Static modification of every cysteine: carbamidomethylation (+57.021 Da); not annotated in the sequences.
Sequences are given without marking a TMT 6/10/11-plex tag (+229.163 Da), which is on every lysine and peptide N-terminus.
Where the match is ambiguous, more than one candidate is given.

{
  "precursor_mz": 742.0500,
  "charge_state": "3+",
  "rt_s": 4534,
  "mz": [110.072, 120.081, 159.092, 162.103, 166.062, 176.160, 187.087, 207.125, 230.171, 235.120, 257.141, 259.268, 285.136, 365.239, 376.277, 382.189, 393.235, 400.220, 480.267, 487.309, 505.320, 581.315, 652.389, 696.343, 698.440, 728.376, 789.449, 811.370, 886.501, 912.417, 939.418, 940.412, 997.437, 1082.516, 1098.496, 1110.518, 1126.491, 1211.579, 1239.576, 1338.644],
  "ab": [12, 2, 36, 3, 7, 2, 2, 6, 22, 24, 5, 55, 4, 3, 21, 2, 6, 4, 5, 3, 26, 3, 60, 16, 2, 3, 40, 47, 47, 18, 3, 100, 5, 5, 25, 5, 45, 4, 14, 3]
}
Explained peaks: y1 +K = 376.277; y2 +E = 505.320; y3 +F = 652.389; y4 +H = 789.449; y5 +P = 886.501; b1 +Y = 393.235; b2 +S = 480.267; b3 +T = 581.315; b4 +D = 696.343; b5 +D = 811.370; b6 +E = 940.412; b7 +W = 1126.491; b8 +L = 1239.576; b9 +V = 1338.644; y2-H2O = 487.309; a1 = 365.239; a6 = 912.417; a7 = 1098.496; a8 = 1211.579; PH-CO internal = 207.125; PH internal = 235.120; HF-CO internal = 257.141; HF internal = 285.136; PHF internal = 382.189; imm H = 110.072; imm F = 120.081; imm W = 159.092; cleaved tag = 230.171
Shortlist:
* YSTDDEWLVPHFEK, probability 99%
Formula: C98[13C]8H152N20[15N]2O30 | Calculated mass: 2223.1254 Da | Error: +1.3 ppm | Backbone bonds with an ion: 13 of 13 | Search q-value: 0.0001 | Protein match: Uncharacterized protein YyaL (yyaL, P37512) | Protein positions: 257-270 | Taxon: Bacillus subtilis | Neutral mass: 2223.128 Da | Order not shown by the fragments: none

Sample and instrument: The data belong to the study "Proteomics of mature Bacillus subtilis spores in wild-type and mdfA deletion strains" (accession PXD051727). Derived from Bacillus subtilis PY79. Experimental condition: strain: PY79; material: mature spores; extract: high pH reversed-phase peptide fraction; fraction: 4. Proteins were proteolysed with trypsin. Source instrument: Orbitrap Fusion.